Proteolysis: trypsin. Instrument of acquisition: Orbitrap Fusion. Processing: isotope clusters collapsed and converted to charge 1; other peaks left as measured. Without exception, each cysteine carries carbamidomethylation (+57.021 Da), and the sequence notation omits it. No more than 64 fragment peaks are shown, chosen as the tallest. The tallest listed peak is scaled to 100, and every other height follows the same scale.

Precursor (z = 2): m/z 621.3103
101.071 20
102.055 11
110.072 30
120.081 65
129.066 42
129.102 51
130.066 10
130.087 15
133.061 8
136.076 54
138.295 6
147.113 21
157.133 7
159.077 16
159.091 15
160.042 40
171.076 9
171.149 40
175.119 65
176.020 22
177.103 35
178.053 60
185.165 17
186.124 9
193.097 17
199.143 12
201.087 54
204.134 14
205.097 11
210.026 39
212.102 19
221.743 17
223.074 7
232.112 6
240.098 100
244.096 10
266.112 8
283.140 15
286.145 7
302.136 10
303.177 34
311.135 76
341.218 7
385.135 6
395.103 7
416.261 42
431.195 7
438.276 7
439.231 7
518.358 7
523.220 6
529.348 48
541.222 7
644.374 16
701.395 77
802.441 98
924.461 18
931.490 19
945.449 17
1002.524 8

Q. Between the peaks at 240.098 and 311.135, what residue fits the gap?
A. Gap of 71.037 observed, consistent with residue mass 71.037 for alanine (A).

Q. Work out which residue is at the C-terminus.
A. The residue is arginine (R).

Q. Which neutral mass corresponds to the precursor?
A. M = (m/z − 1.00728) × 2 = 1240.606 Da.

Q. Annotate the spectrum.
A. {"y1": 175.119, "y2": 303.177, "y3": 416.261, "y4": 529.348, "y5": 644.374, "y6": 701.395, "y7": 802.441, "y8": 931.490, "y9": 1002.524, "b2": 240.098, "b3": 311.135, "b5": 541.222, "b2-NH3": 223.074, "b5-H2O": 523.220, "a2": 212.102, "a3": 283.140, "TG internal": 159.077, "AE internal": 201.087, "AET internal": 302.136, "Imm-Q": 101.071, "Imm-E": 102.055}

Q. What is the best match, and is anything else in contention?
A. {"(-17.03)-QQAETGDILQR": 0.99}

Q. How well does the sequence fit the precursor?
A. The calculated m/z equals 621.3097; accordingly, the error equals +1.0 ppm.

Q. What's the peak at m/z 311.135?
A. For m/z 311.135, the assignment is b3: the first 3 residues (QQA), charge 1+.

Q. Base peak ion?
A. The peak at m/z 240.098 is assigned to b2, which represents the first 2 residues (QQ), charge 1+.